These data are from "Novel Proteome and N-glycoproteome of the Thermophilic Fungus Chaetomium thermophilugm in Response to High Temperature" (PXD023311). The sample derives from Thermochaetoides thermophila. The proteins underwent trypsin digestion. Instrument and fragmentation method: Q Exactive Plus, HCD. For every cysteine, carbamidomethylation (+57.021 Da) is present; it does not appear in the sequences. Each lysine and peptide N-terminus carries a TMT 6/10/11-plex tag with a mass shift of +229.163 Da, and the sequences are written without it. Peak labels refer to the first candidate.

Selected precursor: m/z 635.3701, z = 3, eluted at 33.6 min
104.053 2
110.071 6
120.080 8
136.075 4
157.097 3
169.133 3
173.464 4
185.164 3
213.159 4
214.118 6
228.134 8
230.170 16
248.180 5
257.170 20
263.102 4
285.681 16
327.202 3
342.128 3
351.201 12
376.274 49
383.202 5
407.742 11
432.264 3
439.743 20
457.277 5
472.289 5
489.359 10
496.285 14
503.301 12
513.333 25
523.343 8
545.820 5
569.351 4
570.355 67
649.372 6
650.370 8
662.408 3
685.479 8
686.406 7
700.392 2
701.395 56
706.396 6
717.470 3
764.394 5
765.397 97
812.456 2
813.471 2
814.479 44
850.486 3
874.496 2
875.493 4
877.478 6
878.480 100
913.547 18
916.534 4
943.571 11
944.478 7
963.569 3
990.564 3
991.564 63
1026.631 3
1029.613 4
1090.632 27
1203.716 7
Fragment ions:
y1 +K: 376.274
y2 +H: 513.333
y2²⁺: 257.170
y3 +G: 570.355
y3²⁺: 285.681
y4 +M: 701.395
y4²⁺: 351.201
y5 +L: 814.479
y5²⁺: 407.742
y6 +V: 913.547
y6²⁺: 457.277
y7 +L: 1026.631
b2 +TT: 432.264
b3 +A: 503.301
b4 +F: 650.370
b5 +D: 765.397
b6 +L: 878.480
b7 +L: 991.564
b8 +V: 1090.632
b9 +L: 1203.716
a6: 850.486
a7: 963.569
int. LV-CO: 185.164
int. LV: 213.159
int. FD: 263.102
imm(M): 104.053
imm(H): 110.071
imm(F): 120.080
cleaved tag: 230.170
First choice: TTAFDLLVLMGHK
Probability: 0.99
Formula: C82[13C]8H148N18[15N]2O22S
Explained intensity: 78%
Bond coverage: 11 of 12
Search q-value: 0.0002
Organism: Chaetomium thermophilum
Measured neutral mass: 1903.088 Da
Order not fixed by the main ion series: T1-T2